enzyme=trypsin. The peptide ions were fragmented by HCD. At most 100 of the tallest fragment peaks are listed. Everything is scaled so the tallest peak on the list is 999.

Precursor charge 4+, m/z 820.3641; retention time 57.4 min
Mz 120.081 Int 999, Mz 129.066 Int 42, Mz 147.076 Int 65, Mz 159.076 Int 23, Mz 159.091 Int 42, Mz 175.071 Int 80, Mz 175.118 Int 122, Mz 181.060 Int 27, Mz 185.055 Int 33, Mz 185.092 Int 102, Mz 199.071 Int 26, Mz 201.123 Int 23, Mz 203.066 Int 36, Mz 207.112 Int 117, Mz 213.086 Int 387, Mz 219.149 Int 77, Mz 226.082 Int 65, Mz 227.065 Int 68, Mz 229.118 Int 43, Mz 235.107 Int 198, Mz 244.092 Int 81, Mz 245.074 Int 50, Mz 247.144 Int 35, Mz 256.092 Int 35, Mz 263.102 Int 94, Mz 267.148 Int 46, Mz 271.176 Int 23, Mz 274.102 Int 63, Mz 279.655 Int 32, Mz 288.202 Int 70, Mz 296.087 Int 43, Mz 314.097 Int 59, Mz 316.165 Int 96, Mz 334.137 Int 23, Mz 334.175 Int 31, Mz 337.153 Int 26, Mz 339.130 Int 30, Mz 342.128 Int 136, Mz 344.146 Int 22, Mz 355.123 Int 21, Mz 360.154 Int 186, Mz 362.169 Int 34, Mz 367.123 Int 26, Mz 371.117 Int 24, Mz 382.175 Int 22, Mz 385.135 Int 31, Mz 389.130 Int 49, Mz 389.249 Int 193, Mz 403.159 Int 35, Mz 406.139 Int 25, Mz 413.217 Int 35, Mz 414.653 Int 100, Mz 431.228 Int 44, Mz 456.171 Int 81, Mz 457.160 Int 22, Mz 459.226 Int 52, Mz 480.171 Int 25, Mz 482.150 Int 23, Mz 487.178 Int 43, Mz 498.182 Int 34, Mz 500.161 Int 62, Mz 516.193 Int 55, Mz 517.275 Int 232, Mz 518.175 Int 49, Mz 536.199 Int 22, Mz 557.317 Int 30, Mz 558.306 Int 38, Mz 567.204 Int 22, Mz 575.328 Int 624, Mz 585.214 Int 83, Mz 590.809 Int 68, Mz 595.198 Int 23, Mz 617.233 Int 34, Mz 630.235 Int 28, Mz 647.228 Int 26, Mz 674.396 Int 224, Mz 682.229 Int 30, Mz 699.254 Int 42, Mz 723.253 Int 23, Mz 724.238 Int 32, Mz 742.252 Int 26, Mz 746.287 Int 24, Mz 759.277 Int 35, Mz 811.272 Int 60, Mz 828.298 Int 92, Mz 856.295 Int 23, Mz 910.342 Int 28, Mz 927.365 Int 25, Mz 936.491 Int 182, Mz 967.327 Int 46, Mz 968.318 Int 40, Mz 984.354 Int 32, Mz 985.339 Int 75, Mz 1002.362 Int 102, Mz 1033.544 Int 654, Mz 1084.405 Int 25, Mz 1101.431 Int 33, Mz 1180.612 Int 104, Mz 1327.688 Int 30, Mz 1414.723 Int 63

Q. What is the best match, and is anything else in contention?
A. SSPDENENEVEDSADFVSFFPDFVWTLR (prob. 99%)

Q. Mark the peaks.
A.
175.118: y1
288.202: y2
389.249: y3
575.328: y4
674.396: y5
936.491: y7
1033.544: y8
517.275: y8²⁺
1180.612: y9
590.809: y9²⁺
1327.688: y10
1414.723: y11
175.071: b2
516.193: b5
630.235: b6
759.277: b7
1002.362: b9
1101.431: b10
271.176: y2-NH3
557.317: y4-H2O
558.306: y4-NH3
279.655: y4-NH3²⁺
498.182: b5-H2O
742.252: b7-NH3
856.295: b8-NH3
984.354: b9-H2O
985.339: b9-NH3
1084.405: b10-NH3
147.076: a2
159.076: internal SA
185.055: internal DS-H2O
185.092: internal SP
201.123: internal EV-CO
203.066: internal DS
207.112: internal SF-CO
213.086: internal PD
219.149: internal FV-CO
226.082: internal EN-H2O
227.065: internal DE-H2O
229.118: internal EV
235.107: internal SF
244.092: internal EN
245.074: internal DE
247.144: internal FV
256.092: internal DSA-H2O
263.102: internal DF
274.102: internal DSA
316.165: internal FVS-H2O
334.137: internal ADF
334.175: internal FVS
342.128: internal PDE
344.146: internal VED
360.154: internal FPD
362.169: internal DFV
382.175: internal SFF
389.130: internal DSAD
456.171: internal PDEN
459.226: internal PDFV
487.178: internal ENEN
585.214: internal PDENE
699.254: internal PDENEN
120.081: F immonium
159.091: W immonium

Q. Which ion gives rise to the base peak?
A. m/z 120.081 is assigned as F immonium, that is, the immonium ion of phenylalanine.

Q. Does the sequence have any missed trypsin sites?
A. None present.

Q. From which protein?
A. Guanylate-binding protein 1 (GBP1, P32455), residues 156 to 183.

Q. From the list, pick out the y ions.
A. y1, y2, y3, y4, y5, y7, y8, y9, y10 and y11.